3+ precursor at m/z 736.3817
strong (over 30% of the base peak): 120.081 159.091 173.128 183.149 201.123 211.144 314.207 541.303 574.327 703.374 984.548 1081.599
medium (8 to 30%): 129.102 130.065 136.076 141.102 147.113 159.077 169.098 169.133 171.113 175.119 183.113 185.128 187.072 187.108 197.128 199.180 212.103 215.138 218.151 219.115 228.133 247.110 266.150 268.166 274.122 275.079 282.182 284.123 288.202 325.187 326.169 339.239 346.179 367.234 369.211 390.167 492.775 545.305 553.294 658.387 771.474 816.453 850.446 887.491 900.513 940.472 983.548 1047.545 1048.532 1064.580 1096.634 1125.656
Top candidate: GEPLGVIC[Carbamidomethyl]NWPPALESALQR
Reliability: 0.98
PTMs: carbamidomethylation on C8
Chemical formula: C98H155N27O29S
Calculated monoisotopic mass: 2206.1205 Da
Precursor error: +1.3 ppm
Intensity explained: 42%
Backbone bonds with an ion: 10 of 19
Protein: Disco-interacting protein 2 homolog B (DIP2B, Q9P265)
Fragment annotation: 175.119 y1 +R; 574.327 y5; 703.374 y6 +E; 816.453 y7 +L; 887.491 y8 +A; 984.548 y9 +P; 492.775 y9 2+; 1081.599 y10 +P; 541.303 y10 2+; 187.072 b2 +GE; 284.123 b3 +P; 553.294 b6 +LGV; 1064.580 y10-NH3; 159.077 a2; 266.150 PPA internal; 268.166 PLG internal; 282.182 PAL internal; 367.234 PLGV internal; 159.091 imm. W

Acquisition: Biological source: Homo sapiens. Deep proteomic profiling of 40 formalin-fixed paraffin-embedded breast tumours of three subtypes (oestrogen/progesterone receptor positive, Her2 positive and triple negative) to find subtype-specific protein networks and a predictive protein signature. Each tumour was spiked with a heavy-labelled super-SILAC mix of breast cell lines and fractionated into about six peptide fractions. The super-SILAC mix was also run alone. Proteins were cut into peptides with trypsin. For these spectra the fragmentation method was HCD.